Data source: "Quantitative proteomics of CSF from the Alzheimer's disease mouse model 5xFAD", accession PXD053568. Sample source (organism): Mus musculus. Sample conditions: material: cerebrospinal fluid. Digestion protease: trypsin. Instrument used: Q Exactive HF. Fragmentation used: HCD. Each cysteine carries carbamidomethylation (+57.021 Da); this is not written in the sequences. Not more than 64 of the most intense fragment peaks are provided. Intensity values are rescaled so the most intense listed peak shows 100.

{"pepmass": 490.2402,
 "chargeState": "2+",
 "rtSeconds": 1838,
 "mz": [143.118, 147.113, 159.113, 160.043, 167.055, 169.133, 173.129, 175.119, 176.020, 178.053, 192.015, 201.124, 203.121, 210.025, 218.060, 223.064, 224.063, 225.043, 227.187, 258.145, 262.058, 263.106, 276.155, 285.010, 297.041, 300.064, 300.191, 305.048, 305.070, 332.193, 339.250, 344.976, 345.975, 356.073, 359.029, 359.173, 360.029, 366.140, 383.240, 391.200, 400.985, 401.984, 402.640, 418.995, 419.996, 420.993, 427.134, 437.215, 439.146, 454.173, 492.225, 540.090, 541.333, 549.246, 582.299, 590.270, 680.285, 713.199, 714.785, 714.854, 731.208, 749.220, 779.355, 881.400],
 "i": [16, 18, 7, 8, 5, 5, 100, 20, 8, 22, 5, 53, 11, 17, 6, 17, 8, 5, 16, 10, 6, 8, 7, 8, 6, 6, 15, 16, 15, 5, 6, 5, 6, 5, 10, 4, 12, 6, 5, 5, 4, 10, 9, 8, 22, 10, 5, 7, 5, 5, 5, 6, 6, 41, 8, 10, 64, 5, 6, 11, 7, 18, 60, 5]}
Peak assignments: 147.113 y(1), 332.193 y(3), 492.225 y(4), 549.246 y(5), 680.285 y(6), 779.355 y(7), 201.124 b(2), 300.191 b(3), 258.145 y(2)-NH3, 173.129 a(2), 218.060 int. GC
Sequence: SLVMGCGQK
Conf.: firm, 99%
Modifications: only the fixed ones; Calculated monoisotopic mass: 978.4627 Da; Protein: Reelin (Reln, Q60841); Protein positions: 932-940; Protein's organism: Mus musculus; Measured neutral mass: 978.466 Da; Order not shown by the fragments: S1-L2, G7-Q8